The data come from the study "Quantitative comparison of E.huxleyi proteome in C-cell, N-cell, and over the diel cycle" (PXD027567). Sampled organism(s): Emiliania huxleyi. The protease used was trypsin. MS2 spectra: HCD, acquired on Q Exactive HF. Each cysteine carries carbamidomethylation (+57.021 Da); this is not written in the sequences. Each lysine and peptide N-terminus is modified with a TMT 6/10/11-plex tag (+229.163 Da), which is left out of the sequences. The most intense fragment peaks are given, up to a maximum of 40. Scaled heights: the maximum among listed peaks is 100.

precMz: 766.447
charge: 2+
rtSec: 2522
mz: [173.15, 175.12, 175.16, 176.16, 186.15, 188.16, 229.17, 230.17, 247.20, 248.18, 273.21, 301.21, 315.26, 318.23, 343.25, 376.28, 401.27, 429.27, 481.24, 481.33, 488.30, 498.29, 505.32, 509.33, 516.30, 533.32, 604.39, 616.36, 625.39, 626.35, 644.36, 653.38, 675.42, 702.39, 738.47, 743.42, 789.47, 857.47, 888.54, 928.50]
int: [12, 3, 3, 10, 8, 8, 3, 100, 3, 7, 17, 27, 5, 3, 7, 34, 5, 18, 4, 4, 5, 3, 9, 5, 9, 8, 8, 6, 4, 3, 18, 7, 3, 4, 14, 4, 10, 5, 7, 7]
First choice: AQSQVGGAVEK [high, 99%]
Intensity explained: 71% | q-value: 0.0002 | Residues whose order the peaks leave open: none
Fragment annotation:
* 230.17 = tag ion
* 273.21 = a1
* 301.21 = b1
* 376.28 = y1
* 401.27 = a2
* 429.27 = b2
* 488.30 = a3
* 498.29 = b3-H2O
* 505.32 = y2
* 516.30 = b3
* 604.39 = y3
* 616.36 = a4
* 626.35 = b4-H2O
* 644.36 = b4
* 675.42 = y4
* 743.42 = b5
* 789.47 = y6
* 857.47 = b7
* 888.54 = y7
* 928.50 = b8